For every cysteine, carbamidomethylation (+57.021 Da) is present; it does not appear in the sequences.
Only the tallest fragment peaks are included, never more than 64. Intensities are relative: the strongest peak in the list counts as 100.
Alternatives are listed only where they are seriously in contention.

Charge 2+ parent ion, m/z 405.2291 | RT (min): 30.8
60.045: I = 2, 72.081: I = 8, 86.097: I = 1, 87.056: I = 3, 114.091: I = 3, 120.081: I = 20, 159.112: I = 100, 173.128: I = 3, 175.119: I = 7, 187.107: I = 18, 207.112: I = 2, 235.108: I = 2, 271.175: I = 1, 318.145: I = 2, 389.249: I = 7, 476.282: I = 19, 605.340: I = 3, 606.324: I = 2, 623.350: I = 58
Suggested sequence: SVFSTLR 0.99
PTMs: none | Elemental formula: C36H60N10O11 | Monoisotopic mass: 808.4443 Da | Bonds covered: 4 of 6 | Protein match: Uncharacterized protein (SMACR_03183, A0A8S8ZYU0) | Position in protein: 91-97 | Protein's organism: Sordaria macrospora
Assignments: 159.112 (a2), 623.350 (y5), 120.081 (immonium F), 476.282 (y4), 187.107 (b2), 72.081 (immonium V), 175.119 (y1), 389.249 (y3), 605.340 (y5-H2O), 207.112 (FS-CO internal), 606.324 (y5-NH3), 60.045 (a1), 235.108 (FS internal), 271.175 (y2-NH3), 86.097 (immonium L/I)

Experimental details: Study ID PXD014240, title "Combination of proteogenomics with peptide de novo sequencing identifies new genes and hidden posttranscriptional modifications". Taxon: Sordaria macrospora. Sample conditions: strain: R19027 (wild type); genotype: wild type; genome: PRJNA391581; material: mycelium; time: 7 days; medium: BMM liquid medium; method: trypsin digestion, pH 8. Proteins were proteolysed with trypsin.